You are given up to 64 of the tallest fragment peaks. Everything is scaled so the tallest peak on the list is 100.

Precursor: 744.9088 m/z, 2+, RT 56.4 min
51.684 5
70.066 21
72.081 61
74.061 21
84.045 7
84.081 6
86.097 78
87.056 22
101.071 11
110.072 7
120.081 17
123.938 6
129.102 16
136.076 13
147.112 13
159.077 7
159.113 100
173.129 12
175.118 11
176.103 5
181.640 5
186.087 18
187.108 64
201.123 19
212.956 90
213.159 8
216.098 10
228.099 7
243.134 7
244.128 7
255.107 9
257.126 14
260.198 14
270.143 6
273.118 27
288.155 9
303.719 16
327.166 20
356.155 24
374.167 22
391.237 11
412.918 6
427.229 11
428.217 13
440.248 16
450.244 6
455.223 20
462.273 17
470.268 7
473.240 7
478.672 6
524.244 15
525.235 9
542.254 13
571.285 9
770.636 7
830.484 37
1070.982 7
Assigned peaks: 147.112 (y_1 +K) | 260.198 (y_2 +L) | 391.237 (y_3 +M) | 462.273 (y_4 +A) | 830.484 (y_8) | 187.108 (b_2 +SV) | 288.155 (b_3 +T) | 129.102 (y_1-H2O) | 270.143 (b_3-H2O) | 327.166 (b_4-H2O) | 542.254 (b_6-H2O) | 159.113 (a_2) | 159.077 (internal TG) | 173.129 (internal VT-CO) | 201.123 (internal VT) | 216.098 (internal NT) | 255.107 (internal TGN-H2O) | 273.118 (internal TGN) | 374.167 (internal TGNT) | 440.248 (internal PASIA) | 70.066 (immonium P) | 72.081 (immonium V) | 74.061 (immonium T) | 84.081 (immonium K-NH3) | 86.097 (immonium L/I) | 87.056 (immonium N)
Matches:
1. SVTGNTVPASIAMLK (prob. 99%)
Modified residues: none; Chemical formula: C64H113N17O21S; Error: +0.9 ppm; Explained intensity: 62%; Bonds covered: 7 of 14; Residues the ladder does not order: S1-V2, G4-V7, P8-I11

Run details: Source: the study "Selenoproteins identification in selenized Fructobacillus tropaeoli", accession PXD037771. The origin of the sample is Fructobacillus tropaeoli. Conditions of this sample: strain: CRL 2034; material: cell-free extract; medium: MRSf; time: 24 h growth; extract: size-exclusion chromatography selenium peak fraction, trypsin digest. The digestion used trypsin. Peptides were fragmented with HCD and the spectra were recorded on Q Exactive HF.